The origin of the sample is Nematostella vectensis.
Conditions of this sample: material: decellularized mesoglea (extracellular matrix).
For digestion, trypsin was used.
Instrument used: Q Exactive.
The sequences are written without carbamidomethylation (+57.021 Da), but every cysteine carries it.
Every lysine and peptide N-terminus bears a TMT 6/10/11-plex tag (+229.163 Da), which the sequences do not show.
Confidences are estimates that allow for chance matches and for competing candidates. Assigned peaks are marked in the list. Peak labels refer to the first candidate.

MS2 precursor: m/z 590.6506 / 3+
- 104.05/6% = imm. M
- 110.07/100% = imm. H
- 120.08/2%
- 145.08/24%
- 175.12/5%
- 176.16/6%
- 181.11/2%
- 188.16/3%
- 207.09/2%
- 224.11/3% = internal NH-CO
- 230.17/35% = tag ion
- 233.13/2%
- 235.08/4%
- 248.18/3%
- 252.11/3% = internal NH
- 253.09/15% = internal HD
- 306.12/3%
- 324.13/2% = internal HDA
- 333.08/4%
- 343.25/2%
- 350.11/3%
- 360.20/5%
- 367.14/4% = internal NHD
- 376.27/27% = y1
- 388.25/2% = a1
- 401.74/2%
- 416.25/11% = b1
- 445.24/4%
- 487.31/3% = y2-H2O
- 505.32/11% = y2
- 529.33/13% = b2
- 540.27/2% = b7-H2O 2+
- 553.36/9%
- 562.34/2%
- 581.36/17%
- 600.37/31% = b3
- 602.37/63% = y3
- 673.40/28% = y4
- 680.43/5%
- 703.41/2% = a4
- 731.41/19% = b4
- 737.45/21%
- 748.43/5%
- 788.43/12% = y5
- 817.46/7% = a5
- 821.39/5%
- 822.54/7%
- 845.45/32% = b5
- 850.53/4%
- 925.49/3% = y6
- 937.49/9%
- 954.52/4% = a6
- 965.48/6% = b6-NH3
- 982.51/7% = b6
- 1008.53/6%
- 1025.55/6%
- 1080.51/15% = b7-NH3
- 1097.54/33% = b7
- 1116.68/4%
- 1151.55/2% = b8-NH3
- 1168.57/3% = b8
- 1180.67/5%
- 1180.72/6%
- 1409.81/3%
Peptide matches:
1) WLAMNHDAPEK (secure)
Chemical formula: C74[13C]8H126N18[15N]2O21S
Calculated mass: 1768.9336 Da
Precursor error: -2.1 ppm
From protein: Uncharacterized protein (NEMVEDRAFT_v1g243138, A7S650)
Residues: 132-142
Organism: Nematostella vectensis
Residues the ladder does not order: none